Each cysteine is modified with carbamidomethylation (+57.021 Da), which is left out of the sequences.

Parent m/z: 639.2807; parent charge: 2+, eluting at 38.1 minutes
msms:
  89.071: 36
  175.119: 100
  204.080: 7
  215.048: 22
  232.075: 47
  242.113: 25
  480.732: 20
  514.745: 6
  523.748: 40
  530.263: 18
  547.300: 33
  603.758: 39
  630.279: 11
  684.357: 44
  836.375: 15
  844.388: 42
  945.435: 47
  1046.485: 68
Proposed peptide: ACTTCHCIVR
ID confidence: 0.99
Other contenders: n/a
PTMs: only the fixed ones; Precursor mass error: -0.5 ppm; Intensity explained: 78%; Bonds covered: 7 of 9; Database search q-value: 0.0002; From protein: 2Fe-2S ferredoxin (fdx, Q88PK3); Protein positions: 47-56; Observed mass: 1276.547 Da; Residues the ladder does not order: C7-V9
Peak annotations: 175.119 y1, 1046.485 y8, 945.435 y7, 232.075 b2, 684.357 y5, 844.388 y6, 523.748 y8²⁺, 603.758 y9²⁺, 547.300 y4, 630.279 prec-H2O²⁺, 204.080 a2, 514.745 y8-H2O²⁺

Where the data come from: Sample: Pseudomonas putida KT2440. Protein cleavage by trypsin. Spectra from LTQ Orbitrap XL.